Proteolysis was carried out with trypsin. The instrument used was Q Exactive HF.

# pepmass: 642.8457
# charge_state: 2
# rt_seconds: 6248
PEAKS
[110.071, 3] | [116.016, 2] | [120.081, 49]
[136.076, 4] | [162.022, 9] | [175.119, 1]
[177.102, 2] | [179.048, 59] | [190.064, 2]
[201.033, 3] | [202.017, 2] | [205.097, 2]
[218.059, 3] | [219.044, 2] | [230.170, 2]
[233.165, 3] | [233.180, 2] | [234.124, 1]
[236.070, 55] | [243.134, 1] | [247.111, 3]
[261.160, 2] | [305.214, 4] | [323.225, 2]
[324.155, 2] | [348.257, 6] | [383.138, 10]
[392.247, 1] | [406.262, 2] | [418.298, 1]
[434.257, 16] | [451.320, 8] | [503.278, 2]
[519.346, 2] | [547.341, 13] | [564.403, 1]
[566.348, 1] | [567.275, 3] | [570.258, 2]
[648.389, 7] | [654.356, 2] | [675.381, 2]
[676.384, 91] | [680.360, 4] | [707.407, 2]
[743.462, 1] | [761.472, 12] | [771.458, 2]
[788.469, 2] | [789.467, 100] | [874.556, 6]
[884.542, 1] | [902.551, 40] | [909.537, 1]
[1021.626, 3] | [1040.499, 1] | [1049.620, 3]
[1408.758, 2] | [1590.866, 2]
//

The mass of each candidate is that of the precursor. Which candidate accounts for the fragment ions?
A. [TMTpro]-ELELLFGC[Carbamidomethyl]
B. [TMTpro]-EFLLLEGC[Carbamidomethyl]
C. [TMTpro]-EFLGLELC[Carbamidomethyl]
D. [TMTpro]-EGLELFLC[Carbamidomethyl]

A: [TMTpro]-ELELLFGC[Carbamidomethyl].

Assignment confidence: 99%
Explained peaks:
120.081 imm F
177.102 int FG-CO
179.048 y1
205.097 int FG
218.059 y2-H2O
233.165 int LF-CO
236.070 y2
243.134 int LE
261.160 int LF
305.214 intact tag
383.138 y3
406.262 a1
434.257 b1
519.346 a2
547.341 b2
648.389 a3
676.384 b3
761.472 a4
771.458 b4-H2O
789.467 b4
874.556 a5
884.542 b5-H2O
902.551 b5
1021.626 a6
1049.620 b6